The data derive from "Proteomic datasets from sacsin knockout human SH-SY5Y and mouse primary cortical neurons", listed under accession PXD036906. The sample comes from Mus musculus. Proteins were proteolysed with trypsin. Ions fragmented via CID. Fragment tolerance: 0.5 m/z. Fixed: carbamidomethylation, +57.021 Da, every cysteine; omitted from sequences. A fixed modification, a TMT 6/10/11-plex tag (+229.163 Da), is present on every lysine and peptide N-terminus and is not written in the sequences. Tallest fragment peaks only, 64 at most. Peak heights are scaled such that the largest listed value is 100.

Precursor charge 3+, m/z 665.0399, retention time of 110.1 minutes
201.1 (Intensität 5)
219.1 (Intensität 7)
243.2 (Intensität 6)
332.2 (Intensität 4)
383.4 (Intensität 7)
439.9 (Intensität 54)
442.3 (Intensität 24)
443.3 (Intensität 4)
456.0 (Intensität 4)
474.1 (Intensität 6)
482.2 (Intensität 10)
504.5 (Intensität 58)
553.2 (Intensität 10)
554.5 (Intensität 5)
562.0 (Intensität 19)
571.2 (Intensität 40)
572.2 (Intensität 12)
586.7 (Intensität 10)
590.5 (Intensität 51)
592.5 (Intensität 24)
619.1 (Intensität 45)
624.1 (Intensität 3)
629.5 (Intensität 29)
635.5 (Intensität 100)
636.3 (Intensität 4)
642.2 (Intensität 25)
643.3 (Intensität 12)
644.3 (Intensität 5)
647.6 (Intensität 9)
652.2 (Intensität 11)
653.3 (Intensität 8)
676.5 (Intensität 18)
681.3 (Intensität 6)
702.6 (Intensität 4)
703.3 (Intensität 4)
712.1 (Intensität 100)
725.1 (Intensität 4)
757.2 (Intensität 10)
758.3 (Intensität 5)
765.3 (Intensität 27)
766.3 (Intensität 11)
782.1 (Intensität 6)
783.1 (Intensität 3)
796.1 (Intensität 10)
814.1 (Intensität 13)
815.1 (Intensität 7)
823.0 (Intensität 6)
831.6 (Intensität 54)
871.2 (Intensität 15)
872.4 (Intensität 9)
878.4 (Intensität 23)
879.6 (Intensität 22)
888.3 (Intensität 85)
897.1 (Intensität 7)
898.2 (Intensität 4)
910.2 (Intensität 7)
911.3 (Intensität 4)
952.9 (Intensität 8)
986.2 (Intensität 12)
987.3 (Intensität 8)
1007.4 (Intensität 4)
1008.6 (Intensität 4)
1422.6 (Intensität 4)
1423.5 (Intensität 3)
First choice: LVPLLLEDGGDAPAALEA
Certainty: 0.99
Also possible: none found
Modifications: only the fixed ones; Formula: C87[13C]4H150N19[15N]O29; Monoisotopic mass: 1992.0982 Da; Precursor mass error: -0.2 ppm; Bond coverage: 13 of 17; Measured neutral mass: 1992.098 Da; Residues whose order the peaks leave open: L1-V2, P3-L4, E17-A18
Identified fragments:
  712.1 b12^2
  888.3 b16^2
  831.6 b15^2
  590.5 b9^2
  619.1 b10^2
  571.2 y6
  765.3 b5
  642.2 y7
  442.3 b2
  878.4 b6
  676.5 b11^2
  871.2 y10
  814.1 y9
  643.3 y7+i
  986.2 y11
  572.2 y6+i
  766.3 b5+i
  652.2 b4
  757.2 y8
  796.1 b14^2 or y9-H2O
  872.4 y10+i
  987.3 y11+i
  815.1 y9+i
  474.1 y5
  758.3 y8+i
  443.3 b2+i
  1007.4 b7
  1422.6 b12
  456.0 y5-H2O
  702.6 b12-H2O^2
  624.1 y7-H2O
  1423.5 b12+i